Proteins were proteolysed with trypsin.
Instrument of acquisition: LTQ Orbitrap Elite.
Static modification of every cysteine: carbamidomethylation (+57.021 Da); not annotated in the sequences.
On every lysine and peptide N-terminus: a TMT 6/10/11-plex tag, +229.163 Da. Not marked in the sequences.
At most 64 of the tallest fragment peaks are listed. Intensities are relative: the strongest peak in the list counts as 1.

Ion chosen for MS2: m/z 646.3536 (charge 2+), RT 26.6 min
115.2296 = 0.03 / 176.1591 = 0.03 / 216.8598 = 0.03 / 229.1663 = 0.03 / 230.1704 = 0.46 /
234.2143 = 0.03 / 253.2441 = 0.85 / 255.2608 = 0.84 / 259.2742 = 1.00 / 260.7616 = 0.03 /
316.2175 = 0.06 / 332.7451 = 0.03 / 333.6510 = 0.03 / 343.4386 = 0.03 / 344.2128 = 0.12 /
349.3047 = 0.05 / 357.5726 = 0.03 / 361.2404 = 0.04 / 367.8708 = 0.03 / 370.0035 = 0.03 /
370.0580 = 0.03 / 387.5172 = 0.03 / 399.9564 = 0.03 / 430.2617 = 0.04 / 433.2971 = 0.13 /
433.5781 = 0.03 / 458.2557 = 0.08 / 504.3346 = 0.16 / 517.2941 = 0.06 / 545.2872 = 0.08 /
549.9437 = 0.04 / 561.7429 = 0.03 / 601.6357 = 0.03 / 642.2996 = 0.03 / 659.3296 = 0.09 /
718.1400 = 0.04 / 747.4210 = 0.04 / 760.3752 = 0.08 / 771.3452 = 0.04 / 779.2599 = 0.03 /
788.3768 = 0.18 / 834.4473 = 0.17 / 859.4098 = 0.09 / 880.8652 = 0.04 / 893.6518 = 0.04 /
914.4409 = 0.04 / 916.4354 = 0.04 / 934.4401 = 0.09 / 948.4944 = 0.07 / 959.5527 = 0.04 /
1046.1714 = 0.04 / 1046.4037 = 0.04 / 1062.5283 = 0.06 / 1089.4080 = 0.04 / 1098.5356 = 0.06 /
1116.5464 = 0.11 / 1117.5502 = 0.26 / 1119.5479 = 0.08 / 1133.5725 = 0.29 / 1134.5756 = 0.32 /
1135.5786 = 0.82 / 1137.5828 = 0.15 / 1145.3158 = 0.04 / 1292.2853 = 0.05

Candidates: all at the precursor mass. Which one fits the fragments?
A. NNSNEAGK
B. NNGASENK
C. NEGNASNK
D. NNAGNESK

Candidate A, NNSNEAGK. How many b and y ions match? 12 for A, 5 for B, 3 for C and 5 for D.

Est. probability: 99%
Fragment annotation: tag ion = 230.1704, a1 = 316.2175, b1 = 344.2128, a2 = 430.2617, y2 = 433.2971, b2 = 458.2557, y3 = 504.3346, a3 = 517.2941, b3 = 545.2872, b4-NH3 = 642.2996, b4 = 659.3296, y5 = 747.4210, a5 = 760.3752, b5-NH3 = 771.3452, b5 = 788.3768, y6 = 834.4473, b6 = 859.4098, b7 = 916.4354, y7 = 948.4944